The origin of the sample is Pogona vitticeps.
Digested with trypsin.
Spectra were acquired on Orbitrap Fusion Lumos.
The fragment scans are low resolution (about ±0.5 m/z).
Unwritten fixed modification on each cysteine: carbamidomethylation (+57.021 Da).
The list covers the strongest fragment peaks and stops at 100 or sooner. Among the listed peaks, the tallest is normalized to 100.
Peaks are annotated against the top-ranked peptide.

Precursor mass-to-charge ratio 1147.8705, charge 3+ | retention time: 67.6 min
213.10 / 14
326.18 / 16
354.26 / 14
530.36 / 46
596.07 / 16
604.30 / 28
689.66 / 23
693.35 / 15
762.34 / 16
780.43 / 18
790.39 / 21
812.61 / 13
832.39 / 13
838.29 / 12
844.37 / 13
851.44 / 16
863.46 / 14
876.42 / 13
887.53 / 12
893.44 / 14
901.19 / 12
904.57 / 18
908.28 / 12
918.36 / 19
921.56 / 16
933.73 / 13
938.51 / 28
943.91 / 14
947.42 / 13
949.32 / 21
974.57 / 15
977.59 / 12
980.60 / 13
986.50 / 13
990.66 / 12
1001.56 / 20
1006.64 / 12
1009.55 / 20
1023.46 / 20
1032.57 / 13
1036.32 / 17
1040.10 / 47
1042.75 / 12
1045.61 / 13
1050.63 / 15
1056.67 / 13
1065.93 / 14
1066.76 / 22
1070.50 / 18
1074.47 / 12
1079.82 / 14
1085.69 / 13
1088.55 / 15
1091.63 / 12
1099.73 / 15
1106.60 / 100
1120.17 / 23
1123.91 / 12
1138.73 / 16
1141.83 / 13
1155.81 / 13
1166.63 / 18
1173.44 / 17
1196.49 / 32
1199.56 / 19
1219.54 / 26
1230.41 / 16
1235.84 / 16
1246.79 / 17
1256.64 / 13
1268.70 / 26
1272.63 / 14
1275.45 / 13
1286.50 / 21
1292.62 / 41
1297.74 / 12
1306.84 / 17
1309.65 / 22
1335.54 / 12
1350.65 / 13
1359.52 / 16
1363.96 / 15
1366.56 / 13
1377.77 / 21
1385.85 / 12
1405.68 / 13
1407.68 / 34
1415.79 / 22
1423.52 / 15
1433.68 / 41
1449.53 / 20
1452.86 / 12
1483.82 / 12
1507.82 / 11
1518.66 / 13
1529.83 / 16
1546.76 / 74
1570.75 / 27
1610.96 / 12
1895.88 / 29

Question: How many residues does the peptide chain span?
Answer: Number of residues: 29.

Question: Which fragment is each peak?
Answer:
530.36,y5+
693.35,y6+
780.43,y7+
851.44,y8+
938.51,y9+
1009.55,y10+
1106.60,y11+
1292.62,y12+
1407.68,y13+
1570.75,y14+
1895.88,y17+
921.56,b7+
1199.56,b9+
1286.50,b10+
1433.68,b11+
1546.76,b12+
1088.55,y11-H2O+
893.44,a7+
1405.68,a11+

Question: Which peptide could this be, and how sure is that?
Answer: SKIWNYEYDSFLPDLYDWPASASYPQKAS
Confidence: secure, 99%